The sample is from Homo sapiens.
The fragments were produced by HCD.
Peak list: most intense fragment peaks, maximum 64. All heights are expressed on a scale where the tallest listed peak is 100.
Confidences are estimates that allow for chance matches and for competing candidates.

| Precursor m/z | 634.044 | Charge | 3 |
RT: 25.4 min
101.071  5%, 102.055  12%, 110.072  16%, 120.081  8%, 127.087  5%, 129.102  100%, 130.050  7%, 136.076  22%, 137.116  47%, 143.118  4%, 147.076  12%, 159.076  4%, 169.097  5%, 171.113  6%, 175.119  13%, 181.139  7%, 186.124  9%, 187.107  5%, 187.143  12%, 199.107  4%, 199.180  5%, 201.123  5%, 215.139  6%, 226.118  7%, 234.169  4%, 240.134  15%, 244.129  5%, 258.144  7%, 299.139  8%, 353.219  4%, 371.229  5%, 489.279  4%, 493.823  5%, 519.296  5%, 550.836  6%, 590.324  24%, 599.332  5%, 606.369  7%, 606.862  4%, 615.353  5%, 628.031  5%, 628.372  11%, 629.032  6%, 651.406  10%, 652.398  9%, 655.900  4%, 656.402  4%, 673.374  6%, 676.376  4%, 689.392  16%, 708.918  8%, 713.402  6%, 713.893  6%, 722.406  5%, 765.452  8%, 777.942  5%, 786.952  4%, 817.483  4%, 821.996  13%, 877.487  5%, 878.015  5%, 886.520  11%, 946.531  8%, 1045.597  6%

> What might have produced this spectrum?
KEILDKKVEKVTISNR
How sure: near certain
Other candidates: none in contention

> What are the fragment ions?
y(1) = 175.12 | y(4) = 489.28 | y(5) = 590.32 | y(6) = 689.39 | y(7) = 817.48 | y(8) = 946.53 | y(9) = 1045.60 | y(11)++ = 651.41 | y(12)++ = 708.92 | y(13)++ = 765.45 | y(14)++ = 822.00 | y(15)++ = 886.52 | b(2) = 258.14 | b(3) = 371.23 | b(5) = 599.33 | b(10)++ = 606.37 | b(11)++ = 655.90 | y(15)-NH3++ = 878.02 | b(2)-H2O = 240.13 | b(3)-H2O = 353.22 | parent-NH3+++ = 628.37 | Imm-E = 102.06 | b(11)++ isotope = 656.40

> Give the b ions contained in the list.
b2, b3, b5, b10 and b11.

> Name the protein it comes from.
Heat shock protein HSP 90-beta (HSP90AB1, P08238), residues 568 to 583 (shared; other genes: 1).

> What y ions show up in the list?
y1, y4, y5, y6, y7, y8, y9, y11, y12, y13, y14 and y15.

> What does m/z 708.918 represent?
The annotation at m/z 708.918 is y(12)++, which stands for the last 12 residues (DKKVEKVTISNR), charge 2+.